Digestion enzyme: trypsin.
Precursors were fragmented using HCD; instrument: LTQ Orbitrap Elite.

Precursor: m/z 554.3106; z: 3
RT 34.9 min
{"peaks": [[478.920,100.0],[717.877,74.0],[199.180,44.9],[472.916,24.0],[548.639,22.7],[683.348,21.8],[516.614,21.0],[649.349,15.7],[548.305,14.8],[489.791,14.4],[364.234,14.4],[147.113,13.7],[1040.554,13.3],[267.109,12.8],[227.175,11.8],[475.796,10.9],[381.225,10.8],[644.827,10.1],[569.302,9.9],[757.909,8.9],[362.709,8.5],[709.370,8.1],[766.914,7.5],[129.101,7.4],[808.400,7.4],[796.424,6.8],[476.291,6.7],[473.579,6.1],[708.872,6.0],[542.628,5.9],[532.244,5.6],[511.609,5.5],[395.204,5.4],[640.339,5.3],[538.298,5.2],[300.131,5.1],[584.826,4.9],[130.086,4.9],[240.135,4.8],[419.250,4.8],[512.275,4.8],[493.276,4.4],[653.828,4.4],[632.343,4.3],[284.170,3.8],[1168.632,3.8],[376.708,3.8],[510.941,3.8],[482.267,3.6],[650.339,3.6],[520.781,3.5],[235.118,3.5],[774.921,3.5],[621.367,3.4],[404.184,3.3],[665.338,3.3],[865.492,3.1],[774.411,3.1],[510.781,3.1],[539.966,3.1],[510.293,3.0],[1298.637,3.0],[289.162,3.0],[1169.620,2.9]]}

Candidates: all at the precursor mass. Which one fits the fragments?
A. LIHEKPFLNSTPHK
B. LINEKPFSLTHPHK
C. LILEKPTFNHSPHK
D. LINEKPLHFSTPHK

Answer A: LIHEKPFLNSTPHK. Count the b and y ions that match: 21 for A, 7 for B, 7 for C and 9 for D.

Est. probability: 0.99
What each peak is: {"y1-H2O": 129.101, "y1-NH3": 130.086, "y1": 147.113, "a2": 199.180, "b2": 227.175, "int(PH)": 235.118, "int(HE)": 267.109, "y2": 284.170, "b3": 364.234, "y3": 381.225, "int(HEK)": 395.204, "y12+++": 478.920, "y4": 482.267, "b8++": 489.791, "b4": 493.276, "y13+++": 516.614, "y9++": 520.781, "b9-NH3++": 538.298, "parent-H2O+++": 548.305, "parent-NH3+++": 548.639, "y5": 569.302, "y10++": 584.826, "b5": 621.367, "b11-NH3++": 632.343, "y11-H2O++": 640.339, "y11++": 649.349, "y6-H2O": 665.338, "y6": 683.348, "y12-H2O++": 708.872, "y12-NH3++": 709.370, "y12++": 717.877, "b13++": 757.909, "y13++": 774.411, "y7": 796.424, "b7": 865.492, "y9": 1040.554, "y10": 1168.632}